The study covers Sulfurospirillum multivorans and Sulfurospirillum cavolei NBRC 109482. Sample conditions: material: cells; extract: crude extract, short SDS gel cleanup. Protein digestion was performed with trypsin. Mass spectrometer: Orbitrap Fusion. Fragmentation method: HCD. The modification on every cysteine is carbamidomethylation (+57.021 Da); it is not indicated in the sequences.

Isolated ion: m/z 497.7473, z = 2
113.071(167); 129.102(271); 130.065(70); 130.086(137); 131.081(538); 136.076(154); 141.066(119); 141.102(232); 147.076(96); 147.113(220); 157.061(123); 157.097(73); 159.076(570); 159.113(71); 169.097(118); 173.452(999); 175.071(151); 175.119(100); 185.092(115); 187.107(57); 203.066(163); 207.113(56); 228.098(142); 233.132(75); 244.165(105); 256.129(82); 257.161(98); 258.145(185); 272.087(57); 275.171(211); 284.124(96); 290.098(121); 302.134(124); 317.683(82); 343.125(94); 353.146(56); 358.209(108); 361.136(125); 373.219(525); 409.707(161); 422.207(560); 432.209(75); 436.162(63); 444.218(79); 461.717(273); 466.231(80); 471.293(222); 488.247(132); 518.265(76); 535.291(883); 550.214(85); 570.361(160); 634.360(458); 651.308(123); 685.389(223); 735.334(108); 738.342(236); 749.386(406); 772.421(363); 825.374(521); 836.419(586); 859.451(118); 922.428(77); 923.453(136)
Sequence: ASSDVLM(+15.99)QK
Est. probability: 99%
Elemental formula: C40H71N11O16S; Error: -0.0 ppm; Matched intensity: 63%; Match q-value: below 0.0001; Protein match: Divergent polysaccharide deacetylase family protein (SMUL_1106, A0AA86E217); Location: 65-73; Species: Sulfurospirillum multivorans
Identified fragments: 535.291 y4; 836.419 y7; 159.076 b2; 422.207 y3; 131.081 a2; 634.360 y5; 749.386 y6; 772.421 y7-64; 129.102 y1-18; 685.389 y6-64; 471.293 y4-64; 147.113 y1; 275.171 y2; 258.145 y2-17; 203.066 SD internal; 409.707 y7-18(2+); 570.361 y5-64; 175.071 SS internal; 228.098 b3-18; 130.086 y1-17; 923.453 y8; 361.136 b4; 302.134 SDV internal; 157.061 SS-18 internal; 290.098 SSD internal; 141.066 b2-18; 859.451 y8-64; 358.209 y3-64; 257.161 y2-18; 284.124 SDV-18 internal; 147.076 SS-28 internal; 343.125 b4-18; 317.683 y5(2+); 518.265 y4-17; 272.087 SSD-18 internal
Another precursor seems to contribute: APSSYDPTR (2+), giving 169.097 b2; 175.119 y1; 256.129 b3; 373.219 y3; 488.247 y4; 651.308 y5; 738.342 y6; 825.374 y7; 922.428 y8